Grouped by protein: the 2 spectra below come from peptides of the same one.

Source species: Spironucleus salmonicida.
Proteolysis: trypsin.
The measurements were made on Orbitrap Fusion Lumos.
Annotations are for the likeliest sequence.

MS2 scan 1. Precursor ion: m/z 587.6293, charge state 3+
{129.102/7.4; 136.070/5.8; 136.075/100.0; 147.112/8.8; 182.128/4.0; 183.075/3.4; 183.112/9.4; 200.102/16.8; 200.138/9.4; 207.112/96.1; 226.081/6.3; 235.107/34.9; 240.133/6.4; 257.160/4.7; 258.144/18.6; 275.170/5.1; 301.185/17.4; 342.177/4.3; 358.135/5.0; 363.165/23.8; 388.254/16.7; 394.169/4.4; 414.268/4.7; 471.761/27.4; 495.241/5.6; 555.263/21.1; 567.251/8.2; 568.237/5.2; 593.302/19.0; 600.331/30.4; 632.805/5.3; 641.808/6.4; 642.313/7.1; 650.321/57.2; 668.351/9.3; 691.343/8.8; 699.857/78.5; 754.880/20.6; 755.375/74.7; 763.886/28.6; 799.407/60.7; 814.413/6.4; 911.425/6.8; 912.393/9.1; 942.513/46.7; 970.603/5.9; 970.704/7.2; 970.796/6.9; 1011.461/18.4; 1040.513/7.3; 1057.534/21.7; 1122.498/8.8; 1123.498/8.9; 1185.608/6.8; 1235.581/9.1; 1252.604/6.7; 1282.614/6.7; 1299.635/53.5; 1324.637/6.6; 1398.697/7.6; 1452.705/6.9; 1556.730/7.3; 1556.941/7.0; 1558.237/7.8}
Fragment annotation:
147.112	y1
275.170	y2
388.254	y3
600.331	y5
942.513	y7
471.761	y7(2+)
1057.534	y8
1185.608	y9
593.302	y9(2+)
1299.635	y10
650.321	y10(2+)
1398.697	y11
699.857	y11(2+)
763.886	y12(2+)
799.407	y13(2+)
235.107	b2
363.165	b3
129.102	y1-H2O
257.160	y2-H2O
258.144	y2-NH3
1040.513	y8-NH3
1282.614	y10-NH3
641.808	y10-NH3(2+)
691.343	y11-NH3(2+)
754.880	y12-H2O(2+)
755.375	y12-NH3(2+)
207.112	a2
200.102	internal-AQ
342.177	internal-QVN
358.135	internal-NQD
555.263	internal-DWRP
136.075	Imm-Y
642.313	y10-NH3(2+) 13C
What it could be:
1) YAQVNQDWRPDIQK | 0.99

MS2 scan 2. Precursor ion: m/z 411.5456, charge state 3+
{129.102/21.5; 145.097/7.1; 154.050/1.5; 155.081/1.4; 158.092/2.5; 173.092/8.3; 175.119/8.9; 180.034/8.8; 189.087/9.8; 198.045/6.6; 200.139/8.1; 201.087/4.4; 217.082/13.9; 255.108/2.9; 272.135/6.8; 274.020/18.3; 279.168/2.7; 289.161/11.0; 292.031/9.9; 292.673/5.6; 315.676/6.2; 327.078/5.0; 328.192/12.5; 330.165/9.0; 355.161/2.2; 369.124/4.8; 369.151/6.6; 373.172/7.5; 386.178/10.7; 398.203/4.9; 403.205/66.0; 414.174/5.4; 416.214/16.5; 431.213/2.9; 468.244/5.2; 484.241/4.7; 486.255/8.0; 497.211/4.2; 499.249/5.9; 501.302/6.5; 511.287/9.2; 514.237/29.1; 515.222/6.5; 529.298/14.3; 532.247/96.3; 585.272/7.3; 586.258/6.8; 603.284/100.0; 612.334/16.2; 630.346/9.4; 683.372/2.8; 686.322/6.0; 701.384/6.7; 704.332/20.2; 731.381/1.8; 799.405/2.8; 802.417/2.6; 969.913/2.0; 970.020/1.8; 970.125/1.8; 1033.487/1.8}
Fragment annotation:
175.119	y1
289.161	y2
403.205	y3
532.247	y4
603.284	y5
704.332	y6
1033.487	y9
200.139	b2
416.214	b4
529.298	b5
630.346	b6
315.676	b6(2+)
701.384	b7
158.092	y1-NH3
272.135	y2-NH3
386.178	y3-NH3
514.237	y4-H2O
515.222	y4-NH3
585.272	y5-H2O
586.258	y5-NH3
686.322	y6-H2O
799.405	y7-H2O
398.203	b4-H2O
511.287	b5-H2O
612.334	b6-H2O
683.372	b7-H2O
501.302	a5
145.097	internal-TA-CO
155.081	internal-TA-H2O
173.092	internal-TA
189.087	internal-SE-CO
201.087	internal-AE
217.082	internal-SE
330.165	internal-SEL
431.213	internal-SELT
What it could be:
1) AKSELTAENNR | 0.99

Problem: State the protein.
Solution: Intraflagellar transport protein 57 (SS50377_18650, V6LDQ8).

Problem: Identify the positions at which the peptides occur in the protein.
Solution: YAQVNQDWRPDIQK (208-221), AKSELTAENNR (310-320).

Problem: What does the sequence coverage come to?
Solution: Coverage = 25/361 residues = 7%.